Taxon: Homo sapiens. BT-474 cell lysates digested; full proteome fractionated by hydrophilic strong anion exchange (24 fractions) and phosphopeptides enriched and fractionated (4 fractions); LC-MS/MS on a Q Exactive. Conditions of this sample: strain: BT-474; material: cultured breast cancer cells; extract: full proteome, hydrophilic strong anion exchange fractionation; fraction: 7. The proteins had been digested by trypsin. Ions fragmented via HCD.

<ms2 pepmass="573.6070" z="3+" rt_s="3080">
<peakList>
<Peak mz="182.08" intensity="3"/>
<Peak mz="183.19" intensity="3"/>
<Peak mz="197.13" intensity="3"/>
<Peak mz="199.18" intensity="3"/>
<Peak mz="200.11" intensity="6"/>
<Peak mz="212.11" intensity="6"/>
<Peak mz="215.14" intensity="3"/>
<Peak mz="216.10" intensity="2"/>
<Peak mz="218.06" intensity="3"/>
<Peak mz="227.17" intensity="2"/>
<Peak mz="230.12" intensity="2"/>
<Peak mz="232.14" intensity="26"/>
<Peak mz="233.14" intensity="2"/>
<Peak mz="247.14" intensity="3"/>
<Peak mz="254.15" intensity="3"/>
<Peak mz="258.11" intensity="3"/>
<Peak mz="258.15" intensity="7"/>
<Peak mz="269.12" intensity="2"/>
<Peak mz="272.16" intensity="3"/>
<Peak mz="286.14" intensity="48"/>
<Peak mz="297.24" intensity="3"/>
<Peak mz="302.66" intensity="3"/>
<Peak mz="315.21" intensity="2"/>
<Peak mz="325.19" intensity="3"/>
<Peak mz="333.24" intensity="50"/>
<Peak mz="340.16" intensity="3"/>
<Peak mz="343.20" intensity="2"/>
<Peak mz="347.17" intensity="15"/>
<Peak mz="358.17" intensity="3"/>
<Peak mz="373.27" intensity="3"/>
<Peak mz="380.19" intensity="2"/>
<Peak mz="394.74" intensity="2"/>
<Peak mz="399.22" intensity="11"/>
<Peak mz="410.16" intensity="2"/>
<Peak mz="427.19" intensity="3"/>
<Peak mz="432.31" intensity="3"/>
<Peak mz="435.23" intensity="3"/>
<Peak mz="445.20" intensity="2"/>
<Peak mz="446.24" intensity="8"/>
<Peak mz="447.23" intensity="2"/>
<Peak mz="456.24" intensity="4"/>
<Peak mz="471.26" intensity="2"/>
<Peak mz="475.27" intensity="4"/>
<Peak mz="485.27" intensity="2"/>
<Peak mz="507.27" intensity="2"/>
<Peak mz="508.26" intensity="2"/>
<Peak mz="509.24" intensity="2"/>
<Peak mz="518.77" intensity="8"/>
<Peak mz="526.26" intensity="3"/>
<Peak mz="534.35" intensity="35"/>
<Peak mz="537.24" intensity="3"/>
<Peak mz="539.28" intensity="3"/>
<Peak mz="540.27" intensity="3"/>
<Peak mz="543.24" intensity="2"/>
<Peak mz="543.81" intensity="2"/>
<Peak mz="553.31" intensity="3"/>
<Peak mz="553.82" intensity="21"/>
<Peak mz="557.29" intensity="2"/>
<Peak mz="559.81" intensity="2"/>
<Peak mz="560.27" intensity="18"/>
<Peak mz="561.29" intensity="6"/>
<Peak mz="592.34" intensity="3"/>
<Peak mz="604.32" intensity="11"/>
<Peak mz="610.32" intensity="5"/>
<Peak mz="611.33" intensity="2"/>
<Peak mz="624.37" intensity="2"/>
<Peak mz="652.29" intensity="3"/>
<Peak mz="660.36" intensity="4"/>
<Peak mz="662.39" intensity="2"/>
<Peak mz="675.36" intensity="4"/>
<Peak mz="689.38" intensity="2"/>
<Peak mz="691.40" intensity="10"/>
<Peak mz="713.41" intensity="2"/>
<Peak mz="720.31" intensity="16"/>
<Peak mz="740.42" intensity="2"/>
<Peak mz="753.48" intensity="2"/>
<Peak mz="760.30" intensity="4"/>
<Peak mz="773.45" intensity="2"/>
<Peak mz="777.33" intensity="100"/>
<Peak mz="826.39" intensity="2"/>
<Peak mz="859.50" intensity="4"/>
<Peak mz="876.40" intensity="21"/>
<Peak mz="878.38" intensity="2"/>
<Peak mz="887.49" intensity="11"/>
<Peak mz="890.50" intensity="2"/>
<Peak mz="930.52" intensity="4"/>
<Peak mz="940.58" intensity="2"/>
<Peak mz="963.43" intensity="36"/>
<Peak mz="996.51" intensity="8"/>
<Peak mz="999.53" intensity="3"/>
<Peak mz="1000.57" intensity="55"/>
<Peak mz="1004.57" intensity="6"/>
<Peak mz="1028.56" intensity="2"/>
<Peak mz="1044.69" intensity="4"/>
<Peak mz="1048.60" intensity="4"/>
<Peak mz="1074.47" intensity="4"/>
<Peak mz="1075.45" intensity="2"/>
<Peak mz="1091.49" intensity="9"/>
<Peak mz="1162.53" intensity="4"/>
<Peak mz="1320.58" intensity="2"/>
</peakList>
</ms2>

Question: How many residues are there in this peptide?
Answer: 16 residues.

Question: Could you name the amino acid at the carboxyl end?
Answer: Arginine, i.e. R.

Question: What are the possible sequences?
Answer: (+43.01)-EILGTAQSVGC(+57.02)NVDGR
Reliability: very strong
Competing matches: none

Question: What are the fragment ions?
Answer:
227.17 internal IL
254.15 internal LGT-H2O
272.16 internal LGT
286.14 b2
343.20 internal LGTA
347.17 y3
399.22 b3
446.24 y4
456.24 b4
537.24 y10-H2O++
539.28 b5-H2O
557.29 b5
560.27 y5
610.32 b6-H2O
652.29 y13-NH3++
720.31 y6
760.30 y7-NH3
777.33 y7
826.39 b8-NH3
876.40 y8
963.43 y9
1074.47 y10-NH3
1091.49 y10
1162.53 y11
1320.58 y13

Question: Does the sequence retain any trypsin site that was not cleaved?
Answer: None.

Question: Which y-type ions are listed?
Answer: y3, y4, y5, y6, y7, y8, y9, y10, y11 and y13.